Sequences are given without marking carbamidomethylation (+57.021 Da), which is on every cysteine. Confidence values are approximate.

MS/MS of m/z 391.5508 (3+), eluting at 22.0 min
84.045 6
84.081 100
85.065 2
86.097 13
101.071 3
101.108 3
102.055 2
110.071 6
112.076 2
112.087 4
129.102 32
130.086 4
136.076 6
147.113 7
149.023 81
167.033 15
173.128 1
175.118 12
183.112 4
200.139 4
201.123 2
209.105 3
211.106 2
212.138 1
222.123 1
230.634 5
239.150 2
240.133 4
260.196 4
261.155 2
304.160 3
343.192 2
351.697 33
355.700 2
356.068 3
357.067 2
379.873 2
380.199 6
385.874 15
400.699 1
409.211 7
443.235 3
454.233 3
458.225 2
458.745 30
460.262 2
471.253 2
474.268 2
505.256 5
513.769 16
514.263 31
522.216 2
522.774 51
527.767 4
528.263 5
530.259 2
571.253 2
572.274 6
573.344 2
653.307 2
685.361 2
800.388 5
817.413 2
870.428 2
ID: KQVDLERER
Probability: 0.99
Other possibilities: n/a
Molecular formula: C48H85N17O17
Calculated mass: 1171.6309 Da
Matched intensity: 62%
Bond coverage: 7 of 8
Protein match: Periplakin (PPL, O60437)
Residues: 1321-1329
Neutral mass: 1171.631 Da
Order not fixed by the main ion series: L5-E6
Annotated peaks: 84.045 [imm. E-H2O]; 84.081 [imm. K-NH3]; 86.097 [imm. L/I]; 101.071 [imm. Q]; 101.108 [a1]; 102.055 [imm. E]; 112.087 [imm. R-NH3]; 175.118 [y1]; 222.123 [y3-NH3^2]; 230.634 [y3^2]; 239.150 [b2-H2O]; 240.133 [b2-NH3]; 304.160 [y2]; 351.697 [y5^2]; 385.874 [prec-NH3^3]; 400.699 [y6-NH3^2]; 409.211 [y6^2]; 443.235 [y3-NH3]; 454.233 [b4-NH3]; 458.745 [y7^2]; 460.262 [y3]; 471.253 [b4]; 513.769 [y8-H2O^2]; 514.263 [y8-NH3^2]; 522.774 [y8^2]; 572.274 [y4-NH3]; 685.361 [y5-NH3]; 800.388 [y6-NH3]; 817.413 [y6]

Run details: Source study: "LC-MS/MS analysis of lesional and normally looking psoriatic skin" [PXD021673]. Sample from Homo sapiens. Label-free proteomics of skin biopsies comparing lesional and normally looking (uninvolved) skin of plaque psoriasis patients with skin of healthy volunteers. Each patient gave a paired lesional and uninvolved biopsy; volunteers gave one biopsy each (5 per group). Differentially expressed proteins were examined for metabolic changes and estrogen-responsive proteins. Experimental condition: material: healthy skin; clinical group: healthy volunteer. Protein cleavage by trypsin. Acquisition: HCD on Q Exactive.